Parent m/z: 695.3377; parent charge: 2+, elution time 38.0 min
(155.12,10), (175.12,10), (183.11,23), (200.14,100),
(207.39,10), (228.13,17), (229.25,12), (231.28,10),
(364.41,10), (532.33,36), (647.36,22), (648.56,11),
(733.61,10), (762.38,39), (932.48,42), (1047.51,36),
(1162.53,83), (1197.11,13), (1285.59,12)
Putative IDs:
  NLDDGIDDIMLR, 0.99
Calculated monoisotopic mass: 1388.6606 Da | Share of listed intensity explained: 76% | Bond coverage: 7 of 11 | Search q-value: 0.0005 | Neutral mass: 1388.661 Da | Order not fixed by the main ion series: N1-L2, G5-I6, I9-L11
What each peak is:
| m/z | ion |
|---|---|
| 175.12 | y1+ |
| 200.14 | a2+ |
| 228.13 | b2+ |
| 532.33 | y4+ |
| 647.36 | y5+ |
| 762.38 | y6+ |
| 932.48 | y8+ |
| 1047.51 | y9+ |
| 1162.53 | y10+ |

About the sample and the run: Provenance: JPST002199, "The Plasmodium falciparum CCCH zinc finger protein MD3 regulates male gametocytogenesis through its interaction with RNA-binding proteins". The sample: organism: Plasmodium falciparum. enzyme=trypsin. How were the ions fragmented? By HCD.